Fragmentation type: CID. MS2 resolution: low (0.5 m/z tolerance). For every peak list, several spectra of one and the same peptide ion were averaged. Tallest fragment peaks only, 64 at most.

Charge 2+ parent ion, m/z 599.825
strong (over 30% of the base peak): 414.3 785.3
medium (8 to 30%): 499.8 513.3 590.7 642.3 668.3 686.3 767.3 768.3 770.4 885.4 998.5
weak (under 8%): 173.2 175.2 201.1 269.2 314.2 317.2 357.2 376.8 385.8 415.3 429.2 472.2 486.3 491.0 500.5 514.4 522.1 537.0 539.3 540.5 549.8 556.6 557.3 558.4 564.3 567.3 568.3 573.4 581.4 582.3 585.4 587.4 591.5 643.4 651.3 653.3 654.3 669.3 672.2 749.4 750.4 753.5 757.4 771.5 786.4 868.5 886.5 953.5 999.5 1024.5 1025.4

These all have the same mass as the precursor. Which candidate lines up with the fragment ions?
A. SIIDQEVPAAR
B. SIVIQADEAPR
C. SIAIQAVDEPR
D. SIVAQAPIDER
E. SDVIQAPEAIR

A fits best. Matched b and y ions: 19 for A, 9 for B, 8 for C, 7 for D and 5 for E.

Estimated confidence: confident, 99%
Ion assignments: 414.3 [y(4)], 785.3 [b(7)], 513.3 [y(5)], 885.4 [y(8)], 499.8 [y(9)²⁺], 767.3 [b(7)-H2O], 642.3 [y(6)], 998.5 [y(9)], 590.7 [p-H2O²⁺], 668.3 [b(6)-H2O], 686.3 [b(6)], 768.3 [b(7)-H2O isotope], 770.4 [y(7)], 1024.5 [b(10)], 557.3 [b(5)], 415.3 [y(4) isotope], 786.4 [b(7) isotope], 201.1 [b(2)], 429.2 [b(4)], 314.2 [b(3)], 886.5 [y(8) isotope], 539.3 [b(5)-H2O], 385.8 [y(7)²⁺], 514.4 [y(5) isotope], 999.5 [y(9) isotope], 643.4 [y(6) isotope], 558.4 [b(5) isotope], 1025.4 [b(10) isotope], 771.5 [y(7) isotope]